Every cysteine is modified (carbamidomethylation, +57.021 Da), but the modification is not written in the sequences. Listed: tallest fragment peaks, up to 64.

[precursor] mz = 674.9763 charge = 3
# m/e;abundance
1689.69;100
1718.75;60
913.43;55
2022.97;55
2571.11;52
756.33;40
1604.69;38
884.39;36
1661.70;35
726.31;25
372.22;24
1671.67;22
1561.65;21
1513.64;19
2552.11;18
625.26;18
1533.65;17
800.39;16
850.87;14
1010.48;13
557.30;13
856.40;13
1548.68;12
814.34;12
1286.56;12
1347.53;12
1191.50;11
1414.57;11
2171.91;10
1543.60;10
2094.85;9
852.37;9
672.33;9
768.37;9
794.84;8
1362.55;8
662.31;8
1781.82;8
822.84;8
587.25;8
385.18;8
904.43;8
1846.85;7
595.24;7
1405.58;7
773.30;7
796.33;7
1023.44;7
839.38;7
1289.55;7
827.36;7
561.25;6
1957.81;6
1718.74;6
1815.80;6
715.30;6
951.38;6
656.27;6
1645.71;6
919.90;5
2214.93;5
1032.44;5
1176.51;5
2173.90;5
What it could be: {"IASEM[Oxidation]AHEAVELTSSEM[Oxidation]R": "fairly high"}
PTMs: oxidation on M5 and oxidation on M17; Matched intensity: 15%; Precursor neutral mass: 2021.907 Da; Residues the ladder does not order: I1-A2, S3-H7, E8-E11, S14-R18
Peak assignments: y10-NH3++ 561.25 | y5 625.26 | y6-CH4SO 662.31 | y6 726.31 | b7 756.33 | y7 839.38 | y8-CH4SO 904.43 | y16++ 919.90 | y14-H2O 1604.69

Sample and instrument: Biological source: Mus musculus. Experimental condition: material: sperm from caudal epididymis; time: 8 weeks old; multiplexed genotypes: Tmem232 knockout and wild type. Proteins were cut into peptides with trypsin. Mass spectrometer: timsTOF Pro. Peaks come from MaxQuant's processed lists, in which most multiply charged fragments are given as 1+.